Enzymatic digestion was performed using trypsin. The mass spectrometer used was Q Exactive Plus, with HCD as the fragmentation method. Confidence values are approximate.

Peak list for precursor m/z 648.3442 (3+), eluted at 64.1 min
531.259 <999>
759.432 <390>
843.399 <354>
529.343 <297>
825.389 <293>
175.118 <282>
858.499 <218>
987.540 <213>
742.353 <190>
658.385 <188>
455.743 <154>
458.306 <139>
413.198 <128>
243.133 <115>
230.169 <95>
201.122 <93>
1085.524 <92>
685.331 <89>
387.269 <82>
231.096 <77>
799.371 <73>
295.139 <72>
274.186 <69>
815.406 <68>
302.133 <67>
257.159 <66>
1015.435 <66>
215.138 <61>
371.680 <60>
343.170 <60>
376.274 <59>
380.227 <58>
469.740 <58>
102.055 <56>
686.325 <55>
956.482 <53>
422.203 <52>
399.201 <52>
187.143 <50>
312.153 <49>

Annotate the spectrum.
ion	m/z
immonium E	102.055
y(1)	175.118
TL-CO internal	187.143
VT internal	201.122
TL internal	215.138
tag ion	230.169
TE internal	231.096
LE internal	243.133
y(2)-NH3	257.159
y(2)	274.186
TEA internal	302.133
y(3)	387.269
y(4)	458.306
y(5)	529.343
b(3)	531.259
y(6)	658.385
b(5)	685.331
b(6)	742.353
y(7)	759.432
a(7)	815.406
b(7)-H2O	825.389
b(7)	843.399
y(8)	858.499
b(8)	956.482
y(9)	987.540
b(9)	1085.524

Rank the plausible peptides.
[TMT6plex]-EGDPGGTLEVTEAALVR
P(correct): 99%
Alternatives: none in contention

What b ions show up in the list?
b3, b5, b6, b7, b8 and b9.